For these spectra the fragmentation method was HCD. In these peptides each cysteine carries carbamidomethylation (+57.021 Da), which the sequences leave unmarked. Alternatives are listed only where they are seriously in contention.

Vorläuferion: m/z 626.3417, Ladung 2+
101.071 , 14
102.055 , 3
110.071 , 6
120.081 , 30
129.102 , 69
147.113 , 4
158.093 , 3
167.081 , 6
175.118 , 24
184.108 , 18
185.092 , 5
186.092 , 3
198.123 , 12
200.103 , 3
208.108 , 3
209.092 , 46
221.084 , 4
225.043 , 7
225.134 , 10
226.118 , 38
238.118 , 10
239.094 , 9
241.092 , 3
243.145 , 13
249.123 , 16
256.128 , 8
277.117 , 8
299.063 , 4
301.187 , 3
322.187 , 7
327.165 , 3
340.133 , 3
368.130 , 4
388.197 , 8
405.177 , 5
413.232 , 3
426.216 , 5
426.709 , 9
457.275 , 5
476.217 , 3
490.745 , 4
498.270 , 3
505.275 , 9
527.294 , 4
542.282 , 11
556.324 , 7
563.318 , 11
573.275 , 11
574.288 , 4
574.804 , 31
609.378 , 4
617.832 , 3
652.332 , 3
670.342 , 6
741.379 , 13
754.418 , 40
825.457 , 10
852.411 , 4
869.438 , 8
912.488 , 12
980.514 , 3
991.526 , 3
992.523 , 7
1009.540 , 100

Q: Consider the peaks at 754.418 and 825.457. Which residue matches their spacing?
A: Gap 71.039: alanine (A), residue mass 71.037.

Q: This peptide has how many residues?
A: The peptide is 12 residues long.

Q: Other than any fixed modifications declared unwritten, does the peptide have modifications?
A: No, nothing to report.

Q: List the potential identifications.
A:
  NKPSAPTPAVNR: almost certain

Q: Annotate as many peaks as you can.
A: y1 +R at 175.118, y5 at 556.324, y7 +PT at 754.418, y8 +A at 825.457, y8^2 at 413.232, y9 +S at 912.488, y10 +P at 1009.540, y10^2 at 505.275, b2 +NK at 243.145, b5 +PSA at 498.270, y1-NH3 at 158.093, y10-H2O at 991.526, y10-NH3 at 992.523, b2-H2O at 225.134, b2-NH3 at 226.118, b3-H2O at 322.187, prec-NH3^2 at 617.832, internal PSA-H2O at 238.118, internal PSA at 256.128

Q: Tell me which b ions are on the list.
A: b2 and b5.